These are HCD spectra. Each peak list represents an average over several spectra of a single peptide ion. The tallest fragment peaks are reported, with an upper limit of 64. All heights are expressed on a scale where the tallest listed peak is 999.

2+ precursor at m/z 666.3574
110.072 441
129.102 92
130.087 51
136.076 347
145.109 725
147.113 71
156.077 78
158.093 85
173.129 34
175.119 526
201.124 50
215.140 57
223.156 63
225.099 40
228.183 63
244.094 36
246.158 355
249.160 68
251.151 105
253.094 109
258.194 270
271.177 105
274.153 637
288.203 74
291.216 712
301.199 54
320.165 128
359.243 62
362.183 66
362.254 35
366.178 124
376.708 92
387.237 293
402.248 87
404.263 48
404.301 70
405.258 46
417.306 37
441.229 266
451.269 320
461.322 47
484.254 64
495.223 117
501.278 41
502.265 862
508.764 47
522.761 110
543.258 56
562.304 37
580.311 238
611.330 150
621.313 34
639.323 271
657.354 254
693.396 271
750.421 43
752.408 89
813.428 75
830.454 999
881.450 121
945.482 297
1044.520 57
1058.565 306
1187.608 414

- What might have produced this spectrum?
    (itraq4)-EIDHLEYLR: very strong, 99%

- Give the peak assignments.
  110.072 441 Imm-H
129.102 92 none
130.087 51 none
136.076 347 Imm-Y
145.109 725 cleaved tag
147.113 71 none
156.077 78 none
158.093 85 y1-NH3
173.129 34 none
175.119 526 y1
201.124 50 none
215.140 57 none
223.156 63 int HL-CO
225.099 40 int DH-CO
228.183 63 none
244.094 36 none
246.158 355 a1
249.160 68 none
251.151 105 int HL
253.094 109 int DH
258.194 270 none
271.177 105 y2-NH3
274.153 637 b1
288.203 74 y2
291.216 712 none
301.199 54 none
320.165 128 b4++
359.243 62 a2
362.183 66 none
362.254 35 none
366.178 124 int IDH
376.708 92 b5++
387.237 293 b2
402.248 87 none
404.263 48 none
404.301 70 none
405.258 46 none
417.306 37 none
441.229 266 b6++
451.269 320 y3
461.322 47 none
484.254 64 b3-H2O
495.223 117 int DHLE
501.278 41 none
502.265 862 b3
508.764 47 none
522.761 110 b7++
543.258 56 int HLEY
562.304 37 y4-H2O
580.311 238 y4
611.330 150 a4
621.313 34 b4-H2O
639.323 271 b4
657.354 254 prec-H2O++
693.396 271 y5
750.421 43 none
752.408 89 b5
813.428 75 y6-NH3
830.454 999 y6
881.450 121 b6
945.482 297 y7
1044.520 57 b7
1058.565 306 y8
1187.608 414 none